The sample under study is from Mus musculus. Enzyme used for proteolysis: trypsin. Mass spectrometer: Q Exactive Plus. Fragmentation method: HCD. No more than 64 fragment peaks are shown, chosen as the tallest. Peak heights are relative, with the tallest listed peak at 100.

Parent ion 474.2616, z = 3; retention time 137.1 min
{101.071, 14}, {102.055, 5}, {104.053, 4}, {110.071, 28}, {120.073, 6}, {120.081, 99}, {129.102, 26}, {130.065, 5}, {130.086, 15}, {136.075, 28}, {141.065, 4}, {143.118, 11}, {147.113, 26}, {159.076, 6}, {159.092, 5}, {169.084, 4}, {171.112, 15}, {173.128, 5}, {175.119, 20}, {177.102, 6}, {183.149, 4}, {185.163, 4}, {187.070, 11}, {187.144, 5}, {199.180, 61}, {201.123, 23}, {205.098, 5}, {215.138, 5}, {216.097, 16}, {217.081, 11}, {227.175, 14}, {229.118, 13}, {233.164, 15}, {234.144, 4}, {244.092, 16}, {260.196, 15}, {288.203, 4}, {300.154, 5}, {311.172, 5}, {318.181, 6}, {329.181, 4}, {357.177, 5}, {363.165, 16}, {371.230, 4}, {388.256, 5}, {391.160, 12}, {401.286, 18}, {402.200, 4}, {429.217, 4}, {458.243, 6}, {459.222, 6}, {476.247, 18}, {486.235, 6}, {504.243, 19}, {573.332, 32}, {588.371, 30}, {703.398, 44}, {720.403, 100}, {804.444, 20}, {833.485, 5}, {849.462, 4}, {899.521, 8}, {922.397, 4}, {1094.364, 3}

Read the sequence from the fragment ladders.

The precursor at m/z 474.2616, charge 3+, has a neutral mass of 1419.763 Da.

With water plus a proton (19.018) as the starting point, the y ladder from the C-terminus reads:
y1 147.113: +128.095 = K
y2 260.196: +113.083 = L/I
y3 388.256: +128.060 = Q
y5 588.371: +200.115 = possibly L/I + S, or T + V (order not shown)
y6 703.398: +115.027 = D
y7 804.444: +101.046 = T
From the last y ion to the intact peptide (MH+): 616.33 = an unresolved gap

Start at 1.007 (a proton) and follow the b series from the N-terminus:
b2 171.112: +170.105 = possibly A + V, or G + L/I (order not shown)
b3 300.154: +129.042 = E
b4 357.177: +57.023 = G
b5 504.243: +147.066 = F

The complement of y 804.444 lies 113.09 from b 504.243: L/I

Sequence with mass gaps: [170.105]EGFLTD[200.115]QLK. Any L could be I.

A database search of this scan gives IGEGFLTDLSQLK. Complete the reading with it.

IG weighs 170.106, for the gap of 170.105.
LS weighs 200.116, for the gap of 200.115.
The whole peptide comes to 1419.761 Da, against 1419.763 measured.

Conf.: 99%
Identified fragments:
147.113: y1
260.196: y2
388.256: y3
588.371: y5
703.398: y6
804.444: y7
171.112: b2
300.154: b3
357.177: b4
504.243: b5
129.102: y1-H2O
130.086: y1-NH3
371.230: y3-NH3
899.521: y8-H2O
486.235: b5-H2O
143.118: a2
329.181: a4
476.247: a5
244.092: internal GEG
318.181: internal GFL
391.160: internal GEGF
101.071: Imm-Q
102.055: Imm-E
120.081: Imm-F